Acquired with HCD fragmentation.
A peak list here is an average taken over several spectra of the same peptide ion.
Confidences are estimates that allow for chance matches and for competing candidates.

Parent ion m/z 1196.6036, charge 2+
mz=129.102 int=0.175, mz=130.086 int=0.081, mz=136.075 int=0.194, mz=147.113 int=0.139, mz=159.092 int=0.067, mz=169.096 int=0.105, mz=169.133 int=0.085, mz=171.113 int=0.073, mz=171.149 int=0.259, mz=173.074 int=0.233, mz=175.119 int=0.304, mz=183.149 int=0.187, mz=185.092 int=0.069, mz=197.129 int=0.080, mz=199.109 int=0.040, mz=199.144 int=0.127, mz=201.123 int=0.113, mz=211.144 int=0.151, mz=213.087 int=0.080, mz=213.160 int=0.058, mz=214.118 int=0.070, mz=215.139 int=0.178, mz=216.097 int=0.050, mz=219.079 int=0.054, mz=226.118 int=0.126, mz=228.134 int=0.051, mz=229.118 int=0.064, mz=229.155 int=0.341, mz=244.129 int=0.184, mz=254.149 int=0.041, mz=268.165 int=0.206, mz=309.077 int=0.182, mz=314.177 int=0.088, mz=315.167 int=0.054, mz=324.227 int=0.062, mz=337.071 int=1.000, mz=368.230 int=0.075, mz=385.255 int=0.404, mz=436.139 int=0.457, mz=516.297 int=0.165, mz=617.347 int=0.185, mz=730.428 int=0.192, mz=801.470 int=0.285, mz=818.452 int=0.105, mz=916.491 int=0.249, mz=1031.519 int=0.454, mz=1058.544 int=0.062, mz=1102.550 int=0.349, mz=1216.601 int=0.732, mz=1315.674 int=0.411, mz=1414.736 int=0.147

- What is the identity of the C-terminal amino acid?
  R, that is, arginine.

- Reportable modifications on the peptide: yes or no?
  Yes, it is modified: carbamidomethylation on C8.

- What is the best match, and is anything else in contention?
  IYENAKVC(cam)VVNADDALTMPIR
Match confidence: 99%

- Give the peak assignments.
  * 1216.601 = y11
* 1031.519 = y9
* 1315.674 = y12
* 385.255 = y3
* 1102.550 = y10
* 175.119 = y1
* 801.470 = y7
* 171.149 = internal-VV-CO
* 916.491 = y8
* 136.075 = imm(Y)
* 730.428 = y6
* 183.149 = internal-PI-CO
* 617.347 = y5
* 215.139 = internal-LT
* 516.297 = y4
* 211.144 = internal-PI
* 1414.736 = y13
* 199.144 = internal-VV
* 314.177 = internal-NAK
* 197.129 = internal-LT-H2O
* 368.230 = y3-NH3
* 214.118 = internal-VN

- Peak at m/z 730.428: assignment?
  For m/z 730.428, the assignment is y6: the last 6 residues (LTMPIR), charge 1+.

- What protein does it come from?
  UDP-N-acetylmuramoylalanine--D-glutamate ligase (murD, P14900), residues 202 to 222.